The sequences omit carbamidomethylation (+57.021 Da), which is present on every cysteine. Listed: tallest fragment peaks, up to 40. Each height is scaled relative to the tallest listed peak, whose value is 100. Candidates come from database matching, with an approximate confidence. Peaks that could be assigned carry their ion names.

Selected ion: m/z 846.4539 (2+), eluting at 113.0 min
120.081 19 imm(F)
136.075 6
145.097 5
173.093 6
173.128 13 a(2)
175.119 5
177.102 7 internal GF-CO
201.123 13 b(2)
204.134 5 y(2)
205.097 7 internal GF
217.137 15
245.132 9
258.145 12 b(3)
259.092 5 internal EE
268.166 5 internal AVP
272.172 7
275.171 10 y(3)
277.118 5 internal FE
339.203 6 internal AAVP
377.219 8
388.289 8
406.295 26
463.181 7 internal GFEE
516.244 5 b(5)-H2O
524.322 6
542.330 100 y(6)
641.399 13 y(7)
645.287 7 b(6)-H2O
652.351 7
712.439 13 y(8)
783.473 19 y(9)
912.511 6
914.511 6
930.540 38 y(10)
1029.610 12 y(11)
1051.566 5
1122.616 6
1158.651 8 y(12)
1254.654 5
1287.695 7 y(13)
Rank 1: SLGFEEVFAAVPGLAGK 99%
Mods: none | Formula: C79H122N18O23 | Calculated mass: 1690.8930 Da | Precursor mass error: +0.1 ppm | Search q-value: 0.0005

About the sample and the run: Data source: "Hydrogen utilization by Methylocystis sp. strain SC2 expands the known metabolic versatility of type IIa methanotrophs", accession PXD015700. Sample species: Methylocystis hydrogenophila. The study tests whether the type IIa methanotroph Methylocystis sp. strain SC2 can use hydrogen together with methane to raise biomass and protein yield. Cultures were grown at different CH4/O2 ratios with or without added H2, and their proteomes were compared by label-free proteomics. Experimental condition: strain: SC2; material: cells. The protein sample was treated with trypsin for digestion. The measurements were made on Q Exactive.